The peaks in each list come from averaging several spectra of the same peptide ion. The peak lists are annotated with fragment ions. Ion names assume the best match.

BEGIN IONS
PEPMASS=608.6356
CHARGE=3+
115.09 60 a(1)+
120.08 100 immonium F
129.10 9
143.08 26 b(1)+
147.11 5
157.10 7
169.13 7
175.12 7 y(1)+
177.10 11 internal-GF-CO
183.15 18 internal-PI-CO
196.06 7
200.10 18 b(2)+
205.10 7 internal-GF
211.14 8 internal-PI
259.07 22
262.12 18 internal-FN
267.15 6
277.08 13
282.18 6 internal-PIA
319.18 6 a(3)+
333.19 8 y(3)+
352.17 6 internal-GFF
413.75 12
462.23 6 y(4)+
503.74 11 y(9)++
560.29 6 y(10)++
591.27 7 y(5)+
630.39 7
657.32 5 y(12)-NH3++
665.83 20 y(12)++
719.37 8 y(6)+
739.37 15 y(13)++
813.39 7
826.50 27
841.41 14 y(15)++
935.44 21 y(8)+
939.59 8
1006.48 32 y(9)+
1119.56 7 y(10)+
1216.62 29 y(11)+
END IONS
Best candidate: [Carbamyl]-VGFFNPIASEKEEGTR [99%]
Mods: carbamylation on the N-terminus; Formula: C80H122N22O27; Monoisotopic mass: 1822.8850 Da; Intensity explained: 78%; Backbone bonds with an ion: 13 of 15; Protein: Small ribosomal subunit protein bS16 (rpsP, P0A7T3); Taxon: Escherichia coli; Order not fixed by the main ion series: S9-E10, G14-T15

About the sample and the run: The biological material was derived from Escherichia coli. Fragmentation method: HCD.